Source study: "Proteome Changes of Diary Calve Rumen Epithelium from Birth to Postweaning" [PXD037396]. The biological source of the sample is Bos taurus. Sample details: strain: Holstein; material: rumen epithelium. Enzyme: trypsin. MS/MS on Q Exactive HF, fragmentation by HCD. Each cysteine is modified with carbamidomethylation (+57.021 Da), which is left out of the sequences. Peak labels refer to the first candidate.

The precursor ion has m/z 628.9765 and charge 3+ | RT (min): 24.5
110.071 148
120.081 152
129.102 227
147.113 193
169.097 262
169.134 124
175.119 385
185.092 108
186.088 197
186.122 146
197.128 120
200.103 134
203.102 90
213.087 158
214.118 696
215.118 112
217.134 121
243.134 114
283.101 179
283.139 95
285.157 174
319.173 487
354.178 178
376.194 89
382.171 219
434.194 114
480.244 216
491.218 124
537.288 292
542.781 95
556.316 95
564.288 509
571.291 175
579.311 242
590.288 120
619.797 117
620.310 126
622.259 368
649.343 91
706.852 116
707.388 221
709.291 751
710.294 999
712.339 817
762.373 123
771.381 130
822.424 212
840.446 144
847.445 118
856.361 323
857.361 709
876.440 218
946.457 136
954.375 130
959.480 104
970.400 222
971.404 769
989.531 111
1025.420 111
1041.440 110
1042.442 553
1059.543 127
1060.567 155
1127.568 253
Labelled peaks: 175.119 is y1, 537.288 is y5, 707.388 is y7, 822.424 is y8, 959.480 is y9, 480.244 is y9++, 1127.568 is y11, 564.288 is y11++, 649.343 is y13++, 706.852 is y14++, 771.381 is y15++, 762.373 is y15-H2O++, 213.087 is b2-H2O, 203.102 is a2, 110.071 is immonium H
Match: ETLEDGLPAHDGLPAHGR
Posterior probability: 99%
Modified residues: none
Molecular formula: C80H125N25O28
Precursor mass error: -2.6 ppm
Bond coverage: 9 of 17
Protein match: heme oxygenase (biliverdin-producing) (HMOX2, F1MTY9)
Residues: 267-284
Neutral mass: 1883.908 Da
Order taken from the database: E1-L3, G6-L7, P8-A9, G12-L13, P14-G17